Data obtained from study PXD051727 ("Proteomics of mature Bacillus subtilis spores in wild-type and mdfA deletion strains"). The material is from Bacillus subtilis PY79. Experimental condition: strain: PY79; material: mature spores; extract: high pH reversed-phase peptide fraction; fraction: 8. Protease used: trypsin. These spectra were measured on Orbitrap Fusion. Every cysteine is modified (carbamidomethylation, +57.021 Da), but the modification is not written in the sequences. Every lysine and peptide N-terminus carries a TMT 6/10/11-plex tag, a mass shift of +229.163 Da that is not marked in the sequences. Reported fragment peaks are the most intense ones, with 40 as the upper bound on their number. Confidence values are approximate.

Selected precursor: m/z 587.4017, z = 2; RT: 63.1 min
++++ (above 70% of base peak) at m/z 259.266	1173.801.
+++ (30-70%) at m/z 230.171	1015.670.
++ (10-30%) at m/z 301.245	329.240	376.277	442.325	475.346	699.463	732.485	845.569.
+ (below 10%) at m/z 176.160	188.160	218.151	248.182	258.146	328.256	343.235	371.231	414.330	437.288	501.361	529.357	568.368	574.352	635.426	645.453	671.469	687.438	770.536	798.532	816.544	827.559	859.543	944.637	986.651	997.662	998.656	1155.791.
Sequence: VLSGLVK (0.95)
Calculated mass: 1172.7898 Da; Precursor mass error: -0.8 ppm; Matched intensity: 63%; Taxon: Bacillus subtilis; Precursor neutral mass: 1172.789 Da
Peak annotations: 230.17 = tag ion; 258.15 = int LSG; 301.25 = a1; 329.24 = b1; 371.23 = int LSGL; 376.28 = y1; 414.33 = a2; 442.33 = b2; 475.35 = y2; 501.36 = a3; 529.36 = b3; 568.37 = b4-H2O; 645.45 = y4; 671.47 = a5; 699.46 = b5; 732.49 = y5; 770.54 = a6; 798.53 = b6; 827.56 = y6-H2O; 845.57 = y6; 1173.80 = prec